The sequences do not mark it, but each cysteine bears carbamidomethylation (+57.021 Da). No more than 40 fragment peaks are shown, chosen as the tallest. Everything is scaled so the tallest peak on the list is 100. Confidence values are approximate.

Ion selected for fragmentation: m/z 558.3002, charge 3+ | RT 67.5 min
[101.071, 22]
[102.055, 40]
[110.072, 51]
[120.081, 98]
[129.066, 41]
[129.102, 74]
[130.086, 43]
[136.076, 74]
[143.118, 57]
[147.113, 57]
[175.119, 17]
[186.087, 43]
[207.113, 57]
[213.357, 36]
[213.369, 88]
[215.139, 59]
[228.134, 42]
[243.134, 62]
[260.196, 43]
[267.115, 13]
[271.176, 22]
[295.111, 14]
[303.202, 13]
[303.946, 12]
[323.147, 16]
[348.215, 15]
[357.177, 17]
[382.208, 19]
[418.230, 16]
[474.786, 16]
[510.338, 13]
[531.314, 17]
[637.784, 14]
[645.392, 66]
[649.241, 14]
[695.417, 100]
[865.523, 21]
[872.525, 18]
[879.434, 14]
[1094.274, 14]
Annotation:
| m/z | ion |
|---|---|
| 101.07 | a2 |
| 110.07 | H immonium |
| 120.08 | F immonium |
| 129.07 | b2 |
| 129.10 | y1-H2O |
| 130.09 | y1-NH3 |
| 147.11 | y1 |
| 186.09 | b3 |
| 228.13 | internal GGL |
| 260.20 | y2 |
| 323.15 | internal GQH |
| 348.22 | y6^2 |
| 382.21 | b5-CH4SO |
| 474.79 | y9-H2O^2 |
| 510.34 | y4 |
| 695.42 | y6 |
| 865.52 | y8 |
Hits: {"AGGLM(ox)FNTGIGQHILK": "90%"}
Elemental formula: C74H121N21O21S
Theoretical neutral mass: 1671.8767 Da
Bonds covered: 7 of 15
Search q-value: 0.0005
Protein match: Dimethyladenosine transferase (Dimt1, Q9D0D4)
Species: Mus musculus

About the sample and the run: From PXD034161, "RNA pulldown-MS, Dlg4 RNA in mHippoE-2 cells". The sample is from Mus musculus. Sample conditions: strain: mHippoE-2; material: hippocampal cell line lysate; extract: RNA pulldown, streptavidin-agarose, biotin elution. Peptides were produced with trypsin as the protease. Instrument | Q Exactive HF.